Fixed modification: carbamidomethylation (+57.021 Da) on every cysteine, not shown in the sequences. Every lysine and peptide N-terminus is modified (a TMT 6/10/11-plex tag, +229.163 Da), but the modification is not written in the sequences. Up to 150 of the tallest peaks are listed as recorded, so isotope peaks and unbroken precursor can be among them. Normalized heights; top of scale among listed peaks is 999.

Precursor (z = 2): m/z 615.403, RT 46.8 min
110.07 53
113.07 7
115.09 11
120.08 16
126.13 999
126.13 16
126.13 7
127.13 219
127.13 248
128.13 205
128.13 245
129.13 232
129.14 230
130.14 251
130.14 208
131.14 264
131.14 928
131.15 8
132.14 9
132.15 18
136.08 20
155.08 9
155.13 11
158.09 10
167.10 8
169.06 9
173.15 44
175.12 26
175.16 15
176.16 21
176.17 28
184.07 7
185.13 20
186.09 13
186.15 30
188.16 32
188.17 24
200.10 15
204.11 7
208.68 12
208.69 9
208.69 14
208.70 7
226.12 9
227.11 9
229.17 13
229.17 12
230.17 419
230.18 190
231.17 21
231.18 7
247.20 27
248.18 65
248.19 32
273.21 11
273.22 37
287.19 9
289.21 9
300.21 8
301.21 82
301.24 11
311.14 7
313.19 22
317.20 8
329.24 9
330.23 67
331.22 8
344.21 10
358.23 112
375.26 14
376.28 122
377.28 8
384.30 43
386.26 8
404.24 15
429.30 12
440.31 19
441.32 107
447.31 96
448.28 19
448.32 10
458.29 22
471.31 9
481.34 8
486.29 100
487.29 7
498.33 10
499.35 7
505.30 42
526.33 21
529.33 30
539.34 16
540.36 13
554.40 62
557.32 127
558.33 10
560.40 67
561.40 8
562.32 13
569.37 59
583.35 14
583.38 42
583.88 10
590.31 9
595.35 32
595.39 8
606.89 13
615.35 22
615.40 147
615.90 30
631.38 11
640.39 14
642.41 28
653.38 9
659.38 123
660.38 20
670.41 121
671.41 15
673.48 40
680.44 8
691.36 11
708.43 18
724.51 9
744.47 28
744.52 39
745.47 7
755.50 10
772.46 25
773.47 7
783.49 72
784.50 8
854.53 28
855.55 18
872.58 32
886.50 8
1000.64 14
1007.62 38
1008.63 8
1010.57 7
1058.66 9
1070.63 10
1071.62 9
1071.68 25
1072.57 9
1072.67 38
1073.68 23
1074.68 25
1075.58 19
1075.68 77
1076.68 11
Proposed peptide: QQALLAK, probability 0.99
PTMs: only the fixed ones
Formula: C50[13C]8H102N12[15N]2O14
Theoretical neutral mass: 1228.7909 Da
Explained intensity: 72%
Cleavages seen: 6 of 6
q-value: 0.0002
Precursor neutral mass: 1228.791 Da
Residues whose order the peaks leave open: none
Assignments:
m/z 376.28: y1
m/z 447.31: y2
m/z 560.40: y3
m/z 673.48: y4
m/z 744.52: y5
m/z 872.58: y6
m/z 358.23: b1
m/z 486.29: b2
m/z 557.32: b3
m/z 670.41: b4
m/z 783.49: b5
m/z 854.53: b6
m/z 429.30: y2-H2O
m/z 855.55: y6-NH3
m/z 653.38: b4-NH3
m/z 330.23: a1
m/z 458.29: a2
m/z 529.33: a3
m/z 642.41: a4
m/z 755.50: a5
m/z 606.89: parent-NH3++
m/z 615.40: parent++
m/z 313.19: internal-QAL
m/z 230.17: cleaved tag
m/z 126.13: reporter
m/z 126.13: reporter
m/z 126.13: reporter
m/z 127.13: reporter
m/z 127.13: reporter
m/z 128.13: reporter
m/z 128.13: reporter
m/z 129.13: reporter
m/z 129.14: reporter
m/z 130.14: reporter
m/z 130.14: reporter
m/z 131.14: reporter
m/z 131.14: reporter
m/z 131.15: reporter
m/z 132.14: reporter isotope
m/z 132.15: reporter isotope
m/z 231.17: cleaved tag isotope
m/z 377.28: y1 isotope
m/z 448.32: y2 isotope
m/z 487.29: b2 isotope
m/z 558.33: b3 isotope
m/z 561.40: y3 isotope
m/z 615.90: parent++ isotope
m/z 671.41: b4 isotope
m/z 784.50: b5 isotope

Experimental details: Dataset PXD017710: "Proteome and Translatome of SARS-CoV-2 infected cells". Sample from Homo sapiens. Sample conditions: run type: fraction series; material: cells; fraction: 6. The enzyme used for digestion was trypsin. Peptides were fragmented with HCD and the spectra were recorded on Q Exactive HF.